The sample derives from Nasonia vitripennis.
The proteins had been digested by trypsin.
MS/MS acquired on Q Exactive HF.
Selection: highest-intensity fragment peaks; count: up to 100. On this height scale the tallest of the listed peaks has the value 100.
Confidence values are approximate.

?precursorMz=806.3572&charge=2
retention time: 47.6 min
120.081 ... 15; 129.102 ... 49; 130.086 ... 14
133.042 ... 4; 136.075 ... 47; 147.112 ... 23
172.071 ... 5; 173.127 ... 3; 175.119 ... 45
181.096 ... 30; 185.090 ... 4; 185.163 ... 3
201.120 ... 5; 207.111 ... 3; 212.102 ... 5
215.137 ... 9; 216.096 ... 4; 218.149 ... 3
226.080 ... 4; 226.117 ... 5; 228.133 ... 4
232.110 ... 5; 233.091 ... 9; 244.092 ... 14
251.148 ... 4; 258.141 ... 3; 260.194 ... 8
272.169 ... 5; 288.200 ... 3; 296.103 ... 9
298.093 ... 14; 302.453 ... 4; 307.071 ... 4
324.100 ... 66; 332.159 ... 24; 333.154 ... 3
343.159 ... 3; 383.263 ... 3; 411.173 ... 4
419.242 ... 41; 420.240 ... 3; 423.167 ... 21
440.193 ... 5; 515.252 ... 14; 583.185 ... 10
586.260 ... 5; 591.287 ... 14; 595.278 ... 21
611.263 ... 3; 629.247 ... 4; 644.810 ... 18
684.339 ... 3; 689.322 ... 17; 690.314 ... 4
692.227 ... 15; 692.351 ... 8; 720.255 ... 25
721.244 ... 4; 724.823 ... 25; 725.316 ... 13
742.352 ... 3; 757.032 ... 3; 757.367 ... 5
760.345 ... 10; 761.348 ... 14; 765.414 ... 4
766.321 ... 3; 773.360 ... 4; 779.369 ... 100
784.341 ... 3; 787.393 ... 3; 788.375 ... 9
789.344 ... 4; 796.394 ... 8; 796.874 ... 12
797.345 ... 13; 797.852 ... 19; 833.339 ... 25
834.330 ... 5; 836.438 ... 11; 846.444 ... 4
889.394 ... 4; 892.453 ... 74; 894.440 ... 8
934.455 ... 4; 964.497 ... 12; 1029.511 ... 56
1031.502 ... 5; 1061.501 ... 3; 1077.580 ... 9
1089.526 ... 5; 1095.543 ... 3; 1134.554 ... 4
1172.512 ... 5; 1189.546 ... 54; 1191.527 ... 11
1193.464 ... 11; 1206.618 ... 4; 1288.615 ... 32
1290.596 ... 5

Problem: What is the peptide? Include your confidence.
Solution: YC(+57.02)VC(+57.02)HLSTGDMLR [confident, 99%]

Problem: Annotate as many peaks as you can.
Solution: 175.119 y_1 +R | 288.200 y_2 +L | 419.242 y_3 +M | 591.287 y_5 +GD | 779.369 y_7 +ST | 892.453 y_8 +L | 1029.511 y_9 +H | 515.252 y_9²⁺ | 1189.546 y_10 +C(+57.02) | 595.278 y_10²⁺ | 1288.615 y_11 +V | 644.810 y_11²⁺ | 724.823 y_12²⁺ +C(+57.02) | 324.100 b_2 +YC(+57.02) | 423.167 b_3 +V | 720.255 b_5 +C(+57.02)H | 833.339 b_6 +L | 1193.464 b_10 | 761.348 y_7-H2O | 1172.512 y_10-NH3 | 586.260 y_10-H2O²⁺ | 296.103 a_2 | 797.345 parent-H2O²⁺ | 797.852 parent-NH3²⁺ | 251.148 int HL | 298.093 int C(+57.02)H | 133.042 imm(C(cam)) | 136.075 imm(Y)

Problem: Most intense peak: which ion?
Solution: The identity of the m/z 779.369 peak is y_7: the last 7 residues (STGDMLR), charge 1+.

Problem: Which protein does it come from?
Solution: Adenylate kinase (100123971, A0A7M7GCY1), residues 43 to 55.